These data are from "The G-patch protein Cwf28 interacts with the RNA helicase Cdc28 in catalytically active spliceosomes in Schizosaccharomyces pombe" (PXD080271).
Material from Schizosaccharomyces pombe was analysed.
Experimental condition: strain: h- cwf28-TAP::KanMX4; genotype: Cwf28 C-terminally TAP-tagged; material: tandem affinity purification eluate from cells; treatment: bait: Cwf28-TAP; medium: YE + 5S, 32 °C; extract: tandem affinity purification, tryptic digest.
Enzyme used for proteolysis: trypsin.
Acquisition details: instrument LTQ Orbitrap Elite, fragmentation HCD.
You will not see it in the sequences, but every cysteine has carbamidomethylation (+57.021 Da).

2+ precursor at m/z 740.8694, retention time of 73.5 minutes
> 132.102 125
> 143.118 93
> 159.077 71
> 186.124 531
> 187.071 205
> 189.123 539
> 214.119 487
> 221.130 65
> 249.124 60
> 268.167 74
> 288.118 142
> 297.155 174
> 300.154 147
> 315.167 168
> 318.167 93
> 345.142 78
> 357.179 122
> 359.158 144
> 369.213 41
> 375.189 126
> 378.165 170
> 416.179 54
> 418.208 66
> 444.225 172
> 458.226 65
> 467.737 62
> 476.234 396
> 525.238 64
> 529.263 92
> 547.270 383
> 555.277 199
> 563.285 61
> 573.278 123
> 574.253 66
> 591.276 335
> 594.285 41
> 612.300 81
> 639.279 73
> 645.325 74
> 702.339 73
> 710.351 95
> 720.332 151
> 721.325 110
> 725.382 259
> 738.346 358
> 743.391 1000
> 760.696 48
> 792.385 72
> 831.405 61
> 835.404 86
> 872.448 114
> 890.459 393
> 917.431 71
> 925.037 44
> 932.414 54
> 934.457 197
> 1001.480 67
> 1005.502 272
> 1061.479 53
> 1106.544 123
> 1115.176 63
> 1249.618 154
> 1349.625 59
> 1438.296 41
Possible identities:
#1 NVTFEFPVATGEGL	very strong
Modifications: none
Chemical formula: C68H101N15O22
Error: -0.2 ppm
Matched intensity: 88%
Bond coverage: 11 of 13
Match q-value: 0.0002
Protein: Small ribosomal subunit protein eS7 (rps7, Q10101)
Protein's organism: Schizosaccharomyces pombe
Residues the ladder does not order: N1-V2, F4-E5
Labelled peaks:
132.102: y1
159.077: internal TG
186.124: a2
187.071: internal GE
189.123: y2
214.119: b2
221.130: internal TF-CO
249.124: internal TF
268.167: internal PVA
288.118: internal TGE
297.155: b3-H2O
300.154: y3-H2O
315.167: b3
318.167: y3
345.142: internal TGEG
357.179: y4-H2O
359.158: internal ATGE
369.213: internal PVAT
375.189: y4
378.165: internal TFE
444.225: b4-H2O
458.226: y5-H2O
476.234: y5
525.238: internal TFEF
529.263: y6-H2O
547.270: y6
555.277: internal PVATGE
563.285: a5
574.253: b5-NH3
591.276: b5
710.351: a6
720.332: b6-H2O
721.325: b6-NH3
725.382: y8-H2O
738.346: b6
743.391: y8
835.404: b7
872.448: y9-H2O
890.459: y9
917.431: b8-NH3
934.457: b8
1001.480: y10-H2O
1005.502: b9
1106.544: b10
1249.618: y12-H2O
1349.625: b13